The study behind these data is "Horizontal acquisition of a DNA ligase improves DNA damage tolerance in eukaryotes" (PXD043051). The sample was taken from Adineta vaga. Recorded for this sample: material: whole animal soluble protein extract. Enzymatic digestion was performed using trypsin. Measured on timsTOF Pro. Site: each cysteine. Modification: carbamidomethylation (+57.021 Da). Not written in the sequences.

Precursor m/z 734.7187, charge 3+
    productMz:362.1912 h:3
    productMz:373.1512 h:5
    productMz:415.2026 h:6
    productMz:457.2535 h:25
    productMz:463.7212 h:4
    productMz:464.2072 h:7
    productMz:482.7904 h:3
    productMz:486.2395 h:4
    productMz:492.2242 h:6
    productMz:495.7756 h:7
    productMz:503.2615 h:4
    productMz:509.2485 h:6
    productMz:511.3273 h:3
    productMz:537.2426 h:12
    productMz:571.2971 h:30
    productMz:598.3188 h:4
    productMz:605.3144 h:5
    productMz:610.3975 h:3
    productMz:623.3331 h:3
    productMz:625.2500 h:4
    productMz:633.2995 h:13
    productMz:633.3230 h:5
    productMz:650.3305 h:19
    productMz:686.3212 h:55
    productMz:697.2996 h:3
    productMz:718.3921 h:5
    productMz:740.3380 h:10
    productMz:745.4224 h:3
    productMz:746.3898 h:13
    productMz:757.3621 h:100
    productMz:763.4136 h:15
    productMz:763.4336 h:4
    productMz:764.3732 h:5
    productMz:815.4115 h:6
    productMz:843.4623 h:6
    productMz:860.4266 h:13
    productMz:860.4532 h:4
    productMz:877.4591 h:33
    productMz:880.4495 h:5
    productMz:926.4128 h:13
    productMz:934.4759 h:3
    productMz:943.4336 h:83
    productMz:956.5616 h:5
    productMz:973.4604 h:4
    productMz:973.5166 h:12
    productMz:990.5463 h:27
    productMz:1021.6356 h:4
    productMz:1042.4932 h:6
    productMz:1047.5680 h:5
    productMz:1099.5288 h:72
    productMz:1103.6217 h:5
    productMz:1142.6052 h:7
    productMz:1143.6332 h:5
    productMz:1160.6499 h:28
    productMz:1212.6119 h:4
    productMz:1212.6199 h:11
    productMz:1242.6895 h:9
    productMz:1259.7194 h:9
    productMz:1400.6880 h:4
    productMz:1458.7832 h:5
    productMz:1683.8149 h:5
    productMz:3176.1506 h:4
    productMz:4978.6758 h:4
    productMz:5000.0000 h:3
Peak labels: 373.15: b4-NH3; 457.25: y4; 509.25: a5; 537.24: b5; 571.30: y5; 633.30: b6-NH3; 650.33: b6; 686.32: y6; 740.34: y7-NH3; 746.39: b7-NH3; 757.36: y7; 763.41: b7; 860.43: b8-NH3; 877.46: b8; 926.41: y8-NH3; 943.43: y8; 973.52: b9-NH3; 990.55: b9; 1042.49: y9; 1099.53: y10; 1103.62: b10; 1143.63: b11-NH3; 1160.65: b11; 1212.61: y11; 1242.69: b12-NH3; 1259.72: b12
Top candidate: FAGNFLINLLGVWADNGPQR
Chance of being right: 50%
Not ruled out: FAGNFIINLLGVWADNGPQR (prob. 50%)